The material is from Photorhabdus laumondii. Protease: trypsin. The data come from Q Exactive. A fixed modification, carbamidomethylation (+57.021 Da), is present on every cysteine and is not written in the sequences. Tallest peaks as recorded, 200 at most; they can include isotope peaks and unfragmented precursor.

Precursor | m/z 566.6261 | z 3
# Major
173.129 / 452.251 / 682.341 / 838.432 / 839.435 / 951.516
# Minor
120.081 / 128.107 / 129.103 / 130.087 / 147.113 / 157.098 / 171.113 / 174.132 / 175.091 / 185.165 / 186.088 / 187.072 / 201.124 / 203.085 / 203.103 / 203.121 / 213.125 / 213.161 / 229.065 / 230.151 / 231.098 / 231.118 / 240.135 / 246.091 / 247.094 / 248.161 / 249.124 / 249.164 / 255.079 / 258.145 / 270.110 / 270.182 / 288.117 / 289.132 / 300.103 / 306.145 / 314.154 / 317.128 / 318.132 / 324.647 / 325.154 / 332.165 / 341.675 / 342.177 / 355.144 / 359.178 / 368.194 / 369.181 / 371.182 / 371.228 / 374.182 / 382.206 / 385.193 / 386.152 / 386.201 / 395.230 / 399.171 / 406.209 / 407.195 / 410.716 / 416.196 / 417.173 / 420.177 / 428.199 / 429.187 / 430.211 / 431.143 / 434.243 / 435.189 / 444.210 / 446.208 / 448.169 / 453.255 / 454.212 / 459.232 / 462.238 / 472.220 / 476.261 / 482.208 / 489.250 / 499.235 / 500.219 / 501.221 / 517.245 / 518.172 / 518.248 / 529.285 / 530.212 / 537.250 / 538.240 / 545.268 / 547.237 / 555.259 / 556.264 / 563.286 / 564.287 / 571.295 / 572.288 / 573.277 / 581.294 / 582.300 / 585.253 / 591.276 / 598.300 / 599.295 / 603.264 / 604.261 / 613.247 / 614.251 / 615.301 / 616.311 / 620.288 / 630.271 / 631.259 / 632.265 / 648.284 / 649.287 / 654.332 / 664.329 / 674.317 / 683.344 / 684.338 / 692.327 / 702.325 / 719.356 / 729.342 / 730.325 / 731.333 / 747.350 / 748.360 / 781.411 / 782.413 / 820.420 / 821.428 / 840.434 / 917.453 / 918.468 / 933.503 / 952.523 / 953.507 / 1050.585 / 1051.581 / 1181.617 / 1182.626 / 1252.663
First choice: SLMNAMVIGVTEGFTK (confident)
Molecular formula: C74H124N18O23S2; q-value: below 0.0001; From protein: Large ribosomal subunit protein uL6 (rplF, Q7MYG6); Position in protein: 70-85; Observed mass: 1696.856 Da
Interpreted peaks: y1 at 147.113 | y2 at 248.161 | y3 at 395.230 | y4 at 452.251 | y5 at 581.294 | y6 at 682.341 | y6^2 at 341.675 | y7 at 781.411 | y8 at 838.432 | y9 at 951.516 | y9^2 at 476.261 | y10 at 1050.585 | y11 at 1181.617 | y12 at 1252.663 | b2 at 201.124 | b3 at 332.165 | b4 at 446.208 | b5 at 517.245 | b6 at 648.284 | b7 at 747.350 | b9 at 917.453 | y1-18 at 129.103 | y1-17 at 130.087 | y2-18 at 230.151 | y4-18 at 434.243 | y5-18 at 563.286 | y6-18 at 664.329 | y7-18^2 at 382.206 | y8-18 at 820.420 | y8-18^2 at 410.716 | y9-18 at 933.503 | b3-18 at 314.154 | b4-18 at 428.199 | b5-18 at 499.235 | b5-17 at 500.219 | b6-18 at 630.271 | b6-17 at 631.259 | b7-18 at 729.342 | b7-17 at 730.325 | a2 at 173.129 | a5 at 489.250 | a6 at 620.288 | a7 at 719.356 | internal GV at 157.098 | internal IG at 171.113 | internal AM-28 at 175.091 | internal VI-28 at 185.165 | internal NA at 186.088 | internal EG at 187.072 | internal AM at 203.085 | internal TE-28 at 203.103 | internal MV-28 at 203.121 | internal VI at 213.161 | internal TE at 231.098 | internal MV at 231.118 | internal GVT-18 at 240.135 | internal MN at 246.091 | internal FT at 249.124 | internal GVT at 258.145 | internal TEG-18 at 270.110 | internal VIG at 270.182 | internal TEG at 288.117 | internal GFT at 306.145 | internal MNA at 317.128 | internal LMN at 359.178 | internal IGVT at 371.228 | internal NAMV at 416.196 | internal LMNA at 430.211 | internal TEGF at 435.189 | internal MNAM at 448.169 | F immonium at 120.081 | a2 13C at 174.132 | internal MN 13C at 247.094 | y2 13C at 249.164 | internal MNA 13C at 318.132 | y6^2 13C at 342.177 | y4 13C at 453.255 | b5-17 13C at 501.221 | b5 13C at 518.248 | y5-18 13C at 564.287 | y5 13C at 582.300 | b6-17 13C at 632.265 | b6 13C at 649.287 | y6 13C at 683.344 | y6 13C2 at 684.338 | b7-17 13C at 731.333 | b7 13C at 748.360 | y7 13C at 782.413 | y8-18 13C at 821.428 | y8 13C at 839.435 | y8 13C2 at 840.434 | b9 13C at 918.468 | y9 13C at 952.523 | y10 13C at 1051.581